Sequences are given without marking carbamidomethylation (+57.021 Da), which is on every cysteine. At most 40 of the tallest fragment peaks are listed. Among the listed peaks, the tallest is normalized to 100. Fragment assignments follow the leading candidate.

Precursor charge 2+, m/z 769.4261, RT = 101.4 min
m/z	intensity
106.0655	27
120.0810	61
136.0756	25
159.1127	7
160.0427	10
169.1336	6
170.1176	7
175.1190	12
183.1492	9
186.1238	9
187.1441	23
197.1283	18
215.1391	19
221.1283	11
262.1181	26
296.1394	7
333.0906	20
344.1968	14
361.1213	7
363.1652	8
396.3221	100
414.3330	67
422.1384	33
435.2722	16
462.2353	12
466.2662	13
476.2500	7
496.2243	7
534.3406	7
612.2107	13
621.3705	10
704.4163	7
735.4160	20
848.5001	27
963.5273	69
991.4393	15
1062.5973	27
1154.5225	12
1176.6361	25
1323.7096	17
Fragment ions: 175.12 -> y1+; 435.27 -> y3+; 534.34 -> y4+; 621.37 -> y5+; 735.42 -> y6+; 848.50 -> y7+; 963.53 -> y8+; 1062.60 -> y9+; 1176.64 -> y10+; 1323.71 -> y11+; 215.14 -> b2+; 476.25 -> b4+; 197.13 -> b2-H2O+; 344.20 -> b3-H2O+; 187.14 -> a2+; 262.12 -> int(FN); 363.17 -> int(TFN); 462.24 -> int(TFNV); 120.08 -> imm F
Interpretation: ITFNVDLNSVFLR
P(correct): 99%
PTMs: none; Formula: C71H112N18O20; Theoretical neutral mass: 1536.8300 Da; Mass error: +5.0 ppm; Source protein: Interferon alpha/beta receptor 2 (IFNAR2, P48551); Species: Homo sapiens; Neutral mass: 1536.838 Da; Order not shown by the fragments: I1-T2, F11-L12

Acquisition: The sample is from Homo sapiens. The sample: strain: A549; material: cells; treatment: TNF-alpha; extract: FLAG-TNF receptor complex pull-down, in-gel digestion; method: SILAC labelling; fraction: 3. The peptides result from digestion with trypsin. The technique used to fragment the peptides was HCD.